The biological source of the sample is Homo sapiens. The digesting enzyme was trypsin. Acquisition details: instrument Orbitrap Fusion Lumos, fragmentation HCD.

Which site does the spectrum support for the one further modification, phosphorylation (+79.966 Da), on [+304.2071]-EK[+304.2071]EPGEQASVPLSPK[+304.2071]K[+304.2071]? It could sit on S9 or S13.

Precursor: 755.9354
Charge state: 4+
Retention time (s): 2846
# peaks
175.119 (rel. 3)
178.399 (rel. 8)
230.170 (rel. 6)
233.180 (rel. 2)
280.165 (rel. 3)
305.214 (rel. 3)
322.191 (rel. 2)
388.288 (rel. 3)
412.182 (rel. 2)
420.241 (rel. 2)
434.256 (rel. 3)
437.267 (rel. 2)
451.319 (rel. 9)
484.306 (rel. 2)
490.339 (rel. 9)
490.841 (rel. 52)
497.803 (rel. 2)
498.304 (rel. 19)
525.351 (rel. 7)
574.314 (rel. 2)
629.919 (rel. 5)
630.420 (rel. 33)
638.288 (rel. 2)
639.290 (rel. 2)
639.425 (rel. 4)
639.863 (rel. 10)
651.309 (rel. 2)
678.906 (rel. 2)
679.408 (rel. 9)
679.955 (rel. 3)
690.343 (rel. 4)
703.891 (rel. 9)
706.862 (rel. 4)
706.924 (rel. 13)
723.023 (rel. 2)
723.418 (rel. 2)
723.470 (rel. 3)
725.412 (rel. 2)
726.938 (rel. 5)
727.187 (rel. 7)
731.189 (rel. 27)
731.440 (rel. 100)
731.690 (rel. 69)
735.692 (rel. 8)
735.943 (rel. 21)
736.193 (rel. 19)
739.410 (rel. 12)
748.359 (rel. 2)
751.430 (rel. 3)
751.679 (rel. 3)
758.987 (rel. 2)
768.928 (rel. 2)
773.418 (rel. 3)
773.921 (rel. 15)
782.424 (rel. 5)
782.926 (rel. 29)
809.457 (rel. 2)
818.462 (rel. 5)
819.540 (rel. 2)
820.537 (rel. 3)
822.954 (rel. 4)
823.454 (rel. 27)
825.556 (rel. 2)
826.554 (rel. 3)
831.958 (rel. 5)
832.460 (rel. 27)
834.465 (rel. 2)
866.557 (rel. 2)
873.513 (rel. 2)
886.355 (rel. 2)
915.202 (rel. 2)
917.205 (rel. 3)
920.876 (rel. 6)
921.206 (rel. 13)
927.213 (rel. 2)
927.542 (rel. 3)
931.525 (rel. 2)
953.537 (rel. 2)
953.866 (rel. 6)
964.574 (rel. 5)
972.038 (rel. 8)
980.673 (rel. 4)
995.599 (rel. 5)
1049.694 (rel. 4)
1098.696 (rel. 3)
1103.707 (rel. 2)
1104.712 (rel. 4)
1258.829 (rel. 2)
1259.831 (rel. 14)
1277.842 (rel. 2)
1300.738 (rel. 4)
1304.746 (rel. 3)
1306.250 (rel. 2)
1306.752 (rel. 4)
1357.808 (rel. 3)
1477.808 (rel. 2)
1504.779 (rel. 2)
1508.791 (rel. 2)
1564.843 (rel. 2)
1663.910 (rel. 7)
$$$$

S13, not S9, is consistent with y6++ at 679.408, b9++ at 782.926 and b10++ at 832.460. [+304.2071]-EK[+304.2071]EPGEQASVPLS[+79.9663]PK[+304.2071]K[+304.2071], modified at S13.

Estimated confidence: 99%
Interpreted peaks: 731.440 -> parent-H3PO4++++, 731.690 -> parent-H3PO4++++ isotope, 490.841 -> y3++, 630.420 -> y6-H3PO4++, 782.926 -> b9++, 832.460 -> b10++, 823.454 -> b10-H2O++, 498.304 -> b3++, 773.921 -> b9-H2O++, 1259.831 -> y6-H3PO4+, 739.410 -> b8++, 639.863 -> b6++, 703.891 -> b7++, 679.408 -> y6++, 451.319 -> y1+, 972.038 -> b13-H3PO4++, 525.351 -> y4-H3PO4++, 1663.910 -> b10+, 995.599 -> b3+, 964.574 -> y13-H3PO4++, 1049.694 -> y4-H3PO4+, 980.673 -> y3+, 305.214 -> intact tag, 434.256 -> b1+, 723.470 -> y8-H3PO4++, 679.955 -> y7-H3PO4++, 1357.808 -> y6+, 751.679 -> parent-NH3++++, 751.430 -> parent-H2O++++, 1564.843 -> b9+, 758.987 -> y9-H3PO4++, 866.557 -> b2+, 412.182 -> int(PGEQ), 1477.808 -> b8+